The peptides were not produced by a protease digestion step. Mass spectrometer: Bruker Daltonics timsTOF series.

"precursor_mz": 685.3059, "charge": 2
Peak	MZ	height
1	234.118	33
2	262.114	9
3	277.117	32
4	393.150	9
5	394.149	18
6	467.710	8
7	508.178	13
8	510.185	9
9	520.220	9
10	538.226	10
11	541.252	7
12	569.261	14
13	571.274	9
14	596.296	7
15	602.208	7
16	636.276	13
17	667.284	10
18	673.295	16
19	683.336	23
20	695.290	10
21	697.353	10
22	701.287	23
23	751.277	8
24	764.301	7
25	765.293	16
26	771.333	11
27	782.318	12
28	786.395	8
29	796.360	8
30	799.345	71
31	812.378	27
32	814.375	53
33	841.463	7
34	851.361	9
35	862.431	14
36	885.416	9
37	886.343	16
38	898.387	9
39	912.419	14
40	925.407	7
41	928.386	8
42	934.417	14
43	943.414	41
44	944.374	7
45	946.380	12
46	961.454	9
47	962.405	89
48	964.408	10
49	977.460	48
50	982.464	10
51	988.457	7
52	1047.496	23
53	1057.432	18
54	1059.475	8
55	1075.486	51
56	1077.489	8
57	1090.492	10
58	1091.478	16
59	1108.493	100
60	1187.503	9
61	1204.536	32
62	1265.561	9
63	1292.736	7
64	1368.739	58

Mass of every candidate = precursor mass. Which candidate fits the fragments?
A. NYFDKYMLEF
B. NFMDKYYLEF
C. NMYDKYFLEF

B

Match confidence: secure
Labelled peaks:
- a2, 234.118
- b2, 262.114
- y2-H2O, 277.117
- b3, 393.150
- b4, 508.178
- int(MDKY), 538.226
- int(YYLE), 569.261
- y4, 571.274
- b5, 636.276
- b6-NH3, 782.318
- b6, 799.345
- y6, 862.431
- a7, 934.417
- b7-H2O, 944.374
- b7, 962.405
- y7, 977.460
- a8, 1047.496
- b8, 1075.486
- y8-H2O, 1090.492
- y8-NH3, 1091.478
- y8, 1108.493
- b9-NH3, 1187.503
- b9, 1204.536